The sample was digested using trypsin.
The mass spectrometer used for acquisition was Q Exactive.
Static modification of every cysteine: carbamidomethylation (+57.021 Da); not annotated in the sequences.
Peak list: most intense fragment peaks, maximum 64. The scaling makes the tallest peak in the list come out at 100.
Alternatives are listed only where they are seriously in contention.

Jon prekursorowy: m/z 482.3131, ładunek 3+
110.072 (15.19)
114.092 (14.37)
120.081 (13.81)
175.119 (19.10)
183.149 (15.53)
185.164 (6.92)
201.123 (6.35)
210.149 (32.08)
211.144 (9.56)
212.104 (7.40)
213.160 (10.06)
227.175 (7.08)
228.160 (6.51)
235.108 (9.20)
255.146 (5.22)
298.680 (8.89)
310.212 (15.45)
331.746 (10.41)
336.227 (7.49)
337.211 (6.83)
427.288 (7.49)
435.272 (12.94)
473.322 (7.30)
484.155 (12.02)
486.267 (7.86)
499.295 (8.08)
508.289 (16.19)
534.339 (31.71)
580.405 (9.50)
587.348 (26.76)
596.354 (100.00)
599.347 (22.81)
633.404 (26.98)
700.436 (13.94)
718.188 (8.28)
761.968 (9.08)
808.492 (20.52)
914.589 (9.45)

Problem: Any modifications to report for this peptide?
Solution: No, none.

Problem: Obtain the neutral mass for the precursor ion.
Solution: Multiplying (m/z − 1.00728) by 3 gives a neutral mass of 1443.917 Da.

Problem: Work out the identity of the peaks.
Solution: 175.12 is y1 | 499.30 is y4 | 596.35 is y5 | 298.68 is y5(2+) | 213.16 is b2 | 427.29 is b4 | 255.15 is y2-17 | 185.16 is a2 | 310.21 is int. PIV

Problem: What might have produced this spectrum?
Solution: IVLTPIVLPNLPR, probability 99%

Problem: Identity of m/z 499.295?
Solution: The signal at m/z 499.295 corresponds to y4, namely the last 4 residues (NLPR), charge 1+.